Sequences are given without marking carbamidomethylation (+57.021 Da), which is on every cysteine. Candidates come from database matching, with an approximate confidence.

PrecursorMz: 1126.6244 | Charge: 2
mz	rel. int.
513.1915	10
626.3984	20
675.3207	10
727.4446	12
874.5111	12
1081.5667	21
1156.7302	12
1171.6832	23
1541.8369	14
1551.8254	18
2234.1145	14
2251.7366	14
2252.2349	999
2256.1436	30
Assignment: VLLDFLDQHPISFTPLIQR (90%)
Mods: none | Theoretical neutral mass: 2251.2365 Da | Bond coverage: 5 of 18 | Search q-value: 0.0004 | Source protein: Importin-11 (Ipo11, Q8K2V6) | Position in protein: 276-294 | Residues whose order the peaks leave open: V1-L6, D7-H9, P10-S12, P15-R19
Ions assigned:
626.3984	y5
727.4446	y6
874.5111	y7
1171.6832	y10
1551.8254	y13
1081.5667	b9
2252.2349	p

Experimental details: The sample derives from Mus musculus. The study examines the role of Lima1 in mouse embryos and pluripotent stem cells, including its control by the naive pluripotency circuit and its function in membrane blebbing and mitochondrial energetics. This proteomics dataset identifies potential Lima1 interactors by proximity-dependent biotinylation followed by enrichment of biotinylated peptides. Sample details: treatment: proximity-dependent biotinylation of Lima1 interactors; extract: anti-biotin antibody enrichment of biotinylated peptides. Cleavage enzyme: trypsin. The peptides were measured on timsTOF Pro. Fragment m/z values are singly charged equivalents where a charge could be assigned, and as recorded otherwise.